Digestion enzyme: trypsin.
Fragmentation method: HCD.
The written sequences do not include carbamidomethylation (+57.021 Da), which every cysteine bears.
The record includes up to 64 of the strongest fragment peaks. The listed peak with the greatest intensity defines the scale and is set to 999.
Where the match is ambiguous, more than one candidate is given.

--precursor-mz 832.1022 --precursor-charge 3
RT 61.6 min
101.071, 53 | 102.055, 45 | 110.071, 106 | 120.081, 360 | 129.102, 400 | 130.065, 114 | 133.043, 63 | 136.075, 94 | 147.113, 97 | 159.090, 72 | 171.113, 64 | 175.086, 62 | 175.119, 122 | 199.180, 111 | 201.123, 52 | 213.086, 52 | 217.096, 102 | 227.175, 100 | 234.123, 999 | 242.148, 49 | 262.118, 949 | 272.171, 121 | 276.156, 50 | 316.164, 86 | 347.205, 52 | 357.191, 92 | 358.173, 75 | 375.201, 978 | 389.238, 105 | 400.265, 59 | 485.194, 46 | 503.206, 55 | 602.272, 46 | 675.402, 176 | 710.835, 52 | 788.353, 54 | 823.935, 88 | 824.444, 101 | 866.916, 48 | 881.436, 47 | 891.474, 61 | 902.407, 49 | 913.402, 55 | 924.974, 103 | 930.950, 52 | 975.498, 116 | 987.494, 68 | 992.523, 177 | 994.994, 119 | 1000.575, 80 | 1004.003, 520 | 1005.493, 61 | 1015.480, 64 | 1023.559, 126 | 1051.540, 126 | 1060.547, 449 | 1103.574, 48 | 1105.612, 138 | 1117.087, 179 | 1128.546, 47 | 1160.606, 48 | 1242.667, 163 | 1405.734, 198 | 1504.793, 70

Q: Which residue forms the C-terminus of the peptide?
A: Lysine, i.e. K.

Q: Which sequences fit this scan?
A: NFIIGTSDAAVYHLTTDGTKLEK
Assignment confidence: firm

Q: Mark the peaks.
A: {"y1 +K": 147.113, "y2 +E": 276.156, "y3 +L": 389.238, "y6 +GTK": 675.402, "y8 +TD": 891.474, "y9 +T": 992.523, "y10 +L": 1105.612, "y11 +H": 1242.667, "y12 +Y": 1405.734, "y13 +V": 1504.793, "y15^2 +AA": 823.935, "y17^2 +SD": 924.974, "y18^2 +T": 975.498, "y19^2 +G": 1004.003, "y20^2 +I": 1060.547, "y21^2 +I": 1117.087, "b2 +NF": 262.118, "b3 +I": 375.201, "y1-18": 129.102, "y19-18^2": 994.994, "y20-18^2": 1051.540, "b3-18": 357.191, "b3-17": 358.173, "a2": 234.123, "a3": 347.205, "int. IG": 171.113, "int. II-28": 199.180, "int. II": 227.175, "int. AAV": 242.148, "imm E": 102.055, "imm H": 110.071, "imm F": 120.081, "imm Y": 136.075, "y15^2 M+1": 824.444}

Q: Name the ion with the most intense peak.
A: m/z 234.123 represents a2, namely the first 2 residues (NF), charge 1+, minus CO.

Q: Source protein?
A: Cilia- and flagella-associated protein 251 (CFAP251, Q8TBY9), residues 578 to 600.

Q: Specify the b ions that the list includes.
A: b2 and b3.